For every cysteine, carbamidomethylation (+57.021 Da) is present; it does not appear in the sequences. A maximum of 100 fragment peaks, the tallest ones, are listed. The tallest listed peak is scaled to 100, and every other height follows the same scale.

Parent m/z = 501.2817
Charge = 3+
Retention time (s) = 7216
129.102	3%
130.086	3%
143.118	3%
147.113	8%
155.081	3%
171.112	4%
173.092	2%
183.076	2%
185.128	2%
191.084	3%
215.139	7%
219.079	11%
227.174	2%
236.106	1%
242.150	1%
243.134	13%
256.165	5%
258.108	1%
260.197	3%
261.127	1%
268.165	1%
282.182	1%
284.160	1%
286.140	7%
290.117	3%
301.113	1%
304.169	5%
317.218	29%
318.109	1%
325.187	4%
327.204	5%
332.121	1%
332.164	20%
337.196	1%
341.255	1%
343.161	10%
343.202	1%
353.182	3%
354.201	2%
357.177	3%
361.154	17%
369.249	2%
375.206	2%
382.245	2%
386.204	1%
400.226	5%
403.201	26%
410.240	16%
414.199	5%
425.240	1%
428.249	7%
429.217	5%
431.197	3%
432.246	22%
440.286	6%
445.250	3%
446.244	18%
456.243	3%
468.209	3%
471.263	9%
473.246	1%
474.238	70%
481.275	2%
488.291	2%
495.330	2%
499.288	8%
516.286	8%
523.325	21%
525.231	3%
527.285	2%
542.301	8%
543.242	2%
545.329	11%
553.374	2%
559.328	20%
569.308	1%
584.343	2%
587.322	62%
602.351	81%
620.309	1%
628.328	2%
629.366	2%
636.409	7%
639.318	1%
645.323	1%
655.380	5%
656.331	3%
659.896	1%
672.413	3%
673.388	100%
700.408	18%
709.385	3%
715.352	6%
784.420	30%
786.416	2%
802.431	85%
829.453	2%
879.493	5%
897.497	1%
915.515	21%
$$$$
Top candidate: M[+15.9949]ALAAILEAGLDGIK 99%
Modifications: oxidation on M1; Formula: C66H116N16O21S; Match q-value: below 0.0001; Observed mass: 1500.823 Da; Order taken from the database: M1-A2
Assigned peaks: {"y1": 147.113, "y2": 260.197, "y3": 317.218, "y4": 432.246, "y5": 545.329, "y6": 602.351, "y7": 673.388, "y7++": 337.196, "y8": 802.431, "y9": 915.515, "b2": 219.079, "b3": 332.164, "b4": 403.201, "b5": 474.238, "b6": 587.322, "b7": 700.408, "b8": 829.453, "y1-H2O": 129.102, "y1-NH3": 130.086, "y6-H2O": 584.343, "y7-H2O": 655.380, "y8-H2O": 784.420, "y9-H2O": 897.497, "b2-CH4SO": 155.081, "b3-CH4SO": 268.165, "b5-CH4SO": 410.240, "b6-CH4SO": 523.325, "b6-H2O": 569.308, "b7-CH4SO": 636.409, "a2": 191.084, "a3": 304.169, "a4": 375.206, "a5": 446.244, "a6": 559.328, "a7": 672.413, "int. GL-CO": 143.118, "int. GL": 171.112, "int. AL": 185.128, "int. LE-CO": 215.139, "int. IL": 227.174, "int. AGL": 242.150, "int. LE": 243.134, "int. ALA": 256.165, "int. EAG": 258.108, "int. GLD": 286.140, "int. ALAA": 327.204, "int. GLDG": 343.161, "int. AGLD": 357.177, "int. LAAI": 369.249}

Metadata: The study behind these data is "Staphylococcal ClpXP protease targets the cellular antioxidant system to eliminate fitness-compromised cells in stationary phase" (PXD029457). Sample source (organism): Staphylococcus aureus. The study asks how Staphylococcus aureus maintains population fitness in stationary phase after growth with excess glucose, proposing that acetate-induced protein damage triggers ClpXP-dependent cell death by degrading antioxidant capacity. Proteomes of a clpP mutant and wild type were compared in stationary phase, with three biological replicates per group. Protease for the digest: trypsin. Instrument of acquisition: Orbitrap Fusion Lumos.